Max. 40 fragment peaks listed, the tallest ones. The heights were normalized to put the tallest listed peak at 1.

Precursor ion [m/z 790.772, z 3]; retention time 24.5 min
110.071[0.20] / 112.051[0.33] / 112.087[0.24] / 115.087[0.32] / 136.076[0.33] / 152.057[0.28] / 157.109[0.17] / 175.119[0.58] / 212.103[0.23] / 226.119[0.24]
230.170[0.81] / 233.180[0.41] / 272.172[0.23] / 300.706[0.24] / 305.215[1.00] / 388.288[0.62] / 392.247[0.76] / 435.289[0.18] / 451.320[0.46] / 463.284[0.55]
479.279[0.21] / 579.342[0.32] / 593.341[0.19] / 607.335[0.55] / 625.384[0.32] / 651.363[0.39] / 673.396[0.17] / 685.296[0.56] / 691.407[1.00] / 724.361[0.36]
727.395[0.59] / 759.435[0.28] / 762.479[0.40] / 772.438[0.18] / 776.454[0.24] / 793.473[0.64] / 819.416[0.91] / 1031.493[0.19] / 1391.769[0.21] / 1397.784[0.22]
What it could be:
1. (tmtpro)-SSQPDPDK(tmtpro)NPASSK(tmtpro) [high, 99%]
Calculated monoisotopic mass: 2369.3008 Da
Protein: Proliferation marker protein Ki-67 (MKI67, P46013)
Position in protein: 1617-1630
Organism: Homo sapiens
Peak identities:
cleaved tag 305.215
b(1) 392.247
y(1) 451.320
b(2) 479.279
a(3) 579.342
b(3) 607.335
y(3) 625.384
PDK(tmtpro)N internal 759.435
y(9)++ 776.454
y(5) 793.473
b(5) 819.416
b(7) 1031.493

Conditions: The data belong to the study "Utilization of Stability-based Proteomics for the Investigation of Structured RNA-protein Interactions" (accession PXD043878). Sampled organism(s): Homo sapiens. The sample: strain: LNCaP; material: nuclear lysate. The digest was prepared with trypsin. Fragment spectra were generated by HCD and measured on Orbitrap Exploris 480.